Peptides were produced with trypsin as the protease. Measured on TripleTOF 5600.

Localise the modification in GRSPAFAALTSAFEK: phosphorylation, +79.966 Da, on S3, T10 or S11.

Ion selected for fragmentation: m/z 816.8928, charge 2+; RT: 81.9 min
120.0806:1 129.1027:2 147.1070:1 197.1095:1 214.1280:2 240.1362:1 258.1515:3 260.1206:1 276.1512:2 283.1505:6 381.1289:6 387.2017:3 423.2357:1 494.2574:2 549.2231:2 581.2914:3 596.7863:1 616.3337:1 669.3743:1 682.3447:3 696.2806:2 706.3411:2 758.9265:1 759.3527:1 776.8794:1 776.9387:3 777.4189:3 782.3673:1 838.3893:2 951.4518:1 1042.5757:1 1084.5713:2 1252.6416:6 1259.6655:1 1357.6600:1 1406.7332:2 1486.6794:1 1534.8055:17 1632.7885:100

The modification is placed on S3, which gives GRS[Phospho]PAFAALTSAFEK. On the basis of b3+ at 381.1289, y6+ at 682.3447 and y12+ at 1252.6416, the site that fits is S3, not T10. ion(s): b3+ at 381.1289, y6+ at 682.3447 and y12+ at 1252.6416 | fits: S3 | does not fit: S11.

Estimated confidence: almost certain, 99%
Fragment ions: b3-H3PO4+ 283.1505 | y12+ 1252.6416 | b3+ 381.1289 | y7-H2O+ 777.4189 | y6+ 682.3447 | internal PAFA 387.2017 | y5+ 581.2914 | y1-H2O+ 129.1027 | b2+ 214.1280 | b5+ 549.2231 | y2+ 276.1512 | y4+ 494.2574 | b6+ 696.2806 | y10+ 1084.5713 | b9+ 951.4518 | b14+ 1486.6794 | b12-H2O++ 596.7863 | immonium F 120.0806 | b13-H3PO4+ 1259.6655